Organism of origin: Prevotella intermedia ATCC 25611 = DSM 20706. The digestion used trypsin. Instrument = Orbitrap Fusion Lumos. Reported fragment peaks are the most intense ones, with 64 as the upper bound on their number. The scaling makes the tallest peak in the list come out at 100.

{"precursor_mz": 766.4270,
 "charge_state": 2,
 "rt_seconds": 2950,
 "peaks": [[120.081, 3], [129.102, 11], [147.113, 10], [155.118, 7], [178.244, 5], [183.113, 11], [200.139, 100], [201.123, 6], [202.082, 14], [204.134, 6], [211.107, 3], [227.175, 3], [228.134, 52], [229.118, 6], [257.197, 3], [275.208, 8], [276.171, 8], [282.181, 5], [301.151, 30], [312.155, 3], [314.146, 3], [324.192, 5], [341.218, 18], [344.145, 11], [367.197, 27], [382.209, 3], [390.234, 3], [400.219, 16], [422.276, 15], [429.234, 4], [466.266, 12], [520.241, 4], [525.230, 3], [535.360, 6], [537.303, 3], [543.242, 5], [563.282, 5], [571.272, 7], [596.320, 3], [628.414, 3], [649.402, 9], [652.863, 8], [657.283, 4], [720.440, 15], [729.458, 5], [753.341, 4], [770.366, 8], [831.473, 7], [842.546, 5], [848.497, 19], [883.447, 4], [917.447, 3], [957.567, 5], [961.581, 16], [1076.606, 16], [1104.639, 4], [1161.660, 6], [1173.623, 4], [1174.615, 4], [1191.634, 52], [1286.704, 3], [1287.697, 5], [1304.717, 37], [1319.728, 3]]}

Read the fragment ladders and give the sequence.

Neutral mass 1530.839 Da (precursor m/z 766.4270, 2+).

y ladder (C-terminus first), start = water + proton (19.018):
y1 147.113: +128.095 = K
y2 275.208: +128.095 = K
y3 422.276: +147.068 = F
y4 535.360: +113.084 = L/I
y5 649.402: +114.042 = N
y6 720.440: +71.038 = A
y7 848.497: +128.057 = Q
y8 961.581: +113.084 = L/I
y9 1076.606: +115.025 = D
y10 1191.634: +115.028 = D
y11 1304.717: +113.083 = L/I
Gap between the last y ion and the whole peptide (MH+): 227.13 = a gap (could be A + R, or L/I + N, or Q + V, in either order)

b series, read from the N-terminus, starting from a proton (1.007):
b2 228.134: +227.127 = a gap (could be A + R, or L/I + N, or Q + V, in either order)
b3 341.218: +113.084 = L/I
b5 571.272: +230.054 = possibly D + D
b? 883.447: +312.175 = a gap of unknown composition

These steps get as far as [gap 227.127]LDDLQANLFKK, leaving the gaps open. Read L as L or I.

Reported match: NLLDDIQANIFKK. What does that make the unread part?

NL accounts for the 227.127 gap (calc. 227.127).
Total: 1530.841 Da calculated, 1530.839 Da from the precursor.

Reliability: 99%
Peaks accounted for:
147.113 → y1
275.208 → y2
422.276 → y3
535.360 → y4
649.402 → y5
720.440 → y6
848.497 → y7
961.581 → y8
1076.606 → y9
1191.634 → y10
596.320 → y10++
1304.717 → y11
652.863 → y11++
228.134 → b2
341.218 → b3
571.272 → b5
883.447 → b8
129.102 → y1-H2O
257.197 → y2-H2O
831.473 → y7-NH3
1173.623 → y10-H2O
1174.615 → y10-NH3
1286.704 → y11-H2O
1287.697 → y11-NH3
211.107 → b2-NH3
324.192 → b3-NH3
200.139 → a2
201.123 → int(LD-CO)
227.175 → int(LL)
229.118 → int(LD)
276.171 → int(FK)
314.146 → int(QAN)
344.145 → int(LDD)
120.081 → imm F